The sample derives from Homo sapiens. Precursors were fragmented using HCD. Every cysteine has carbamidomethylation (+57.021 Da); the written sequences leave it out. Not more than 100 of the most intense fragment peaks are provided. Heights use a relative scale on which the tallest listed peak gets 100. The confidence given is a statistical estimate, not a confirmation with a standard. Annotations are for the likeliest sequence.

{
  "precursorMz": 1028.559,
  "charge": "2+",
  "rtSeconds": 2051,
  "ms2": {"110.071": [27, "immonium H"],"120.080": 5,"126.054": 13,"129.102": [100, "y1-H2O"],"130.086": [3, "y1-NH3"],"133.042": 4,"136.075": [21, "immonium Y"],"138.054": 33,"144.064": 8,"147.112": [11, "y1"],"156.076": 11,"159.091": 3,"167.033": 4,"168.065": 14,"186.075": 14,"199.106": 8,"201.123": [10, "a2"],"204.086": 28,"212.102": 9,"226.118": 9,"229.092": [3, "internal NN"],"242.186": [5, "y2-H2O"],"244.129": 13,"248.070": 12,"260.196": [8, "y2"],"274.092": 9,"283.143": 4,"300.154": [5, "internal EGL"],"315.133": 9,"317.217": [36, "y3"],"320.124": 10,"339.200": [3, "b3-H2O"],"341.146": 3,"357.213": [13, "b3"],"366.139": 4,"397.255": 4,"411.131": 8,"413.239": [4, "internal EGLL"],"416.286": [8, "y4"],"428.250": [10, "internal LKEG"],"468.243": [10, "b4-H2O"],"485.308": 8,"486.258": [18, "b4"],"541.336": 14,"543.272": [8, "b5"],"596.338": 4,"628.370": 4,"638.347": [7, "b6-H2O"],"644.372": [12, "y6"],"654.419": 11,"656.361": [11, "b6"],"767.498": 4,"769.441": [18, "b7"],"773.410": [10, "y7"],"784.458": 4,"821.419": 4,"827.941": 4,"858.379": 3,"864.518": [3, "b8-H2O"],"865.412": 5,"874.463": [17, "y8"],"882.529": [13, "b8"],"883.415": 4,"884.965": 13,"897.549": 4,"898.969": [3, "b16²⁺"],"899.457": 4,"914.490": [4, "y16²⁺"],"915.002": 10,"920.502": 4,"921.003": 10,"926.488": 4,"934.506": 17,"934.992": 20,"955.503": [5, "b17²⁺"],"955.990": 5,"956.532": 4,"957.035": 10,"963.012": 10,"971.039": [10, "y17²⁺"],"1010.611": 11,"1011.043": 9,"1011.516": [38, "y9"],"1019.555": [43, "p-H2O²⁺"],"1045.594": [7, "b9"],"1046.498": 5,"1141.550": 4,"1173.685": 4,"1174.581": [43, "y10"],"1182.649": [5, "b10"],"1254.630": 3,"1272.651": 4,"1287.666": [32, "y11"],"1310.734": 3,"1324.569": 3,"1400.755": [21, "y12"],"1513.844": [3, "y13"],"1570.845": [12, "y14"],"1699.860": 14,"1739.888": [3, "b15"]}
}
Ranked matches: {"DLKEGLLLYHTENNVGLK": "99%"}
Mods: none | Monoisotopic mass: 2055.1001 Da | Share of listed intensity explained: 56% | Source protein: Tetraspanin-9 (TSPAN9, O75954) | Protein positions: 118-135 | Organism: Homo sapiens | Neutral mass: 2055.103 Da